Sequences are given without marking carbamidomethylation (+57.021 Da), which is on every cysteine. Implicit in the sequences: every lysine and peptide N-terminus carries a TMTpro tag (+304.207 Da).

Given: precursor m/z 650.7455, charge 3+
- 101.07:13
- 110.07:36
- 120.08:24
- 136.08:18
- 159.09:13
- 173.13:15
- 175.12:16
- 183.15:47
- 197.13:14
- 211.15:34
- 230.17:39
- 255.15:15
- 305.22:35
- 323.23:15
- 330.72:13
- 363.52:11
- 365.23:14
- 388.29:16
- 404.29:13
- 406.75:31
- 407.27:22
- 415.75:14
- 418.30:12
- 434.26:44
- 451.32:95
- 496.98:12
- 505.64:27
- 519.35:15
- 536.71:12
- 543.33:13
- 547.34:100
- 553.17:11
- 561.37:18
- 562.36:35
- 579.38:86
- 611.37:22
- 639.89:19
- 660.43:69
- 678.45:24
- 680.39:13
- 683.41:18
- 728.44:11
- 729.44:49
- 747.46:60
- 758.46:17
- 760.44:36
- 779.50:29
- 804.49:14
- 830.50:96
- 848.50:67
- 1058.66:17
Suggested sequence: EILSTPLLTVQK
How sure: 0.99
Modifications: only the fixed ones
Formula: C77[13C]14H158N16[15N]4O25
Calculated monoisotopic mass: 1949.2058 Da
Explained intensity: 62%
Source protein: 5-taurinomethyluridine-[tRNA] synthase subunit MTO1, mitochondrial (Mto1, Q923Z3)
Protein positions: 140-151
Order not fixed by the main ion series: P6-L7
Peak annotations: 547.34 = b2; 830.50 = b5-H2O; 451.32 = y1; 579.38 = y2; 660.43 = b3; 848.50 = b5; 747.46 = b4; 729.44 = b4-H2O; 183.15 = PL-CO internal; 434.26 = b1; 305.22 = cleaved tag; 562.36 = y2-NH3; 211.15 = PL internal; 779.50 = y4; 678.45 = y3; 561.37 = y2-H2O; 1058.66 = b7; 519.35 = a2; 101.07 = imm(Q)

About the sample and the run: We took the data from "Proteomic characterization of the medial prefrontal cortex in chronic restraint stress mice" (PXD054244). organism=Mus musculus. Protease: trypsin. What were the spectra measured on? Orbitrap Fusion Lumos.